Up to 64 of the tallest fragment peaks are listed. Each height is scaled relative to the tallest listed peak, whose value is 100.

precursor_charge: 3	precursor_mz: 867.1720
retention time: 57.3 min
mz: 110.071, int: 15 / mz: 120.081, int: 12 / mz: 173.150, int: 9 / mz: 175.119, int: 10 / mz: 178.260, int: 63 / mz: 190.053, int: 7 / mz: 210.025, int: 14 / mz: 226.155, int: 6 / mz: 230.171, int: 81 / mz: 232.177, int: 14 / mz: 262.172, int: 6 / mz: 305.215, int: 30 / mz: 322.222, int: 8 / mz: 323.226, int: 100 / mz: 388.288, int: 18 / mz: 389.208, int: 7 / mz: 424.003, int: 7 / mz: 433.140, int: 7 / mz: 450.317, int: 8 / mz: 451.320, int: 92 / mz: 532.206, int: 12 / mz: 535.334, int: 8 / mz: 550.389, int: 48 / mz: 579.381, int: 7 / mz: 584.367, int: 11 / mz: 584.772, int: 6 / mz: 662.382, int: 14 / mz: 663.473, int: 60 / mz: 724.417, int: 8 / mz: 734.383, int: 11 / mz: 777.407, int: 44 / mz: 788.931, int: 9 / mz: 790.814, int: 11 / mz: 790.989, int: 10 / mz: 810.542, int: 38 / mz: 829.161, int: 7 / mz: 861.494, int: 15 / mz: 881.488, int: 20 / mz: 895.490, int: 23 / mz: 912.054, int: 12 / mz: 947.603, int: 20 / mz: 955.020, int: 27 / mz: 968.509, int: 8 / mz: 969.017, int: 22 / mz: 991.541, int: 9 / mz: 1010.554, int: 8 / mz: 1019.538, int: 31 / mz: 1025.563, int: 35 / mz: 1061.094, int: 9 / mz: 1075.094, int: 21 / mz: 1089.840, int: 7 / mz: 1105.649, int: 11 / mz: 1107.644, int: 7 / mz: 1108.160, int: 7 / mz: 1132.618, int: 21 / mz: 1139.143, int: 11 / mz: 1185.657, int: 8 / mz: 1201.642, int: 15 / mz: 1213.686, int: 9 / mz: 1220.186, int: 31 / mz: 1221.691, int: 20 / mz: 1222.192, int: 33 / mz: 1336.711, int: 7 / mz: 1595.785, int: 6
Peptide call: (+304.21)-NDK(+304.21)DIELSEHFLVK(+304.21) - 90%
Modified residues: a TMTpro tag on the N-terminus, a TMTpro tag on K3 and a TMTpro tag on K14
Error: +4.0 ppm
Explained intensity: 34%
Bonds covered: 5 of 13
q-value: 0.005
Protein's organism: Mus musculus
Interpreted peaks: y1 at 451.320, y2 at 550.389, y3 at 663.473, y4 at 810.542, y5 at 947.603, b10^2+ at 895.490, b11^2+ at 969.017, b12^2+ at 1025.563, b13^2+ at 1075.094, parent-NH3^3+ at 861.494, H immonium at 110.071, F immonium at 120.081, intact tag at 305.215

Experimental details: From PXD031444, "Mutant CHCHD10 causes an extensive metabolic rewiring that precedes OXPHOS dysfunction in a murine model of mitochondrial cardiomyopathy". Species of origin: Mus musculus. Protease used: trypsin. Tandem mass spectra were obtained on Orbitrap Fusion Lumos by means of HCD fragmentation.